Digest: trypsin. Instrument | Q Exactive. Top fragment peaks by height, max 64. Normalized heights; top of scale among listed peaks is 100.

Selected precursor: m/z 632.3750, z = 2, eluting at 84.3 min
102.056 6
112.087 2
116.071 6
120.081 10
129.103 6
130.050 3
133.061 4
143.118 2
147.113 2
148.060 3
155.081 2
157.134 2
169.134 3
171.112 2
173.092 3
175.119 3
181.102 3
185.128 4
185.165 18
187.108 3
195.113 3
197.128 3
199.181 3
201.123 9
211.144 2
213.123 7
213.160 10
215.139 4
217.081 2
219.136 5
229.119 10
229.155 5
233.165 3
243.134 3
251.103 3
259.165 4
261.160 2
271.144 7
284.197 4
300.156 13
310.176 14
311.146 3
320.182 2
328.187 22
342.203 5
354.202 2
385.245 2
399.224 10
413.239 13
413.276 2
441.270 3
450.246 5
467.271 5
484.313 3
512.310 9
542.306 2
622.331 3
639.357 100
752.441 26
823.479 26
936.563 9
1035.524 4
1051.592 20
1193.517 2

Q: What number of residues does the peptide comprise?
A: The peptide has 12 residues.

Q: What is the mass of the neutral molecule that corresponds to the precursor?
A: Evaluating 2 × (m/z − 1.00728) gives 1262.735 Da.

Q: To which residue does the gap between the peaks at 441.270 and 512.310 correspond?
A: A residue mass of 71.037, that of alanine (A), matches the observed gap of 71.040.

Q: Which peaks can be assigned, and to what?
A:
  639.36 y6
  752.44 y7
  823.48 y8
  328.19 b3
  1051.59 y10
  185.17 a2
  310.18 b3-H2O
  300.16 int(DLA)
  413.24 int(LDLA)
  213.16 b2
  229.12 int(LD)
  512.31 b5
  936.56 y9
  201.12 int(LD-CO)
  467.27 int(PVNR)
  342.20 int(LDL)
  185.13 int(LA)
  169.13 int(PV-CO)
  622.33 y6-NH3
  173.09 y2
  484.31 a5
  197.13 int(PV)
  441.27 b4
  112.09 imm(R-NH3)
  542.31 y5
  157.13 int(LA-CO)
  211.14 int(IP)
  413.28 a4
  155.08 y2-H2O
  320.18 y6^2

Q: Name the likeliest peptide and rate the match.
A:
  VLDLAIPVNRPG | 0.99

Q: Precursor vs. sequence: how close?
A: theoretical_mz=632.3746; error=+0.6 ppm.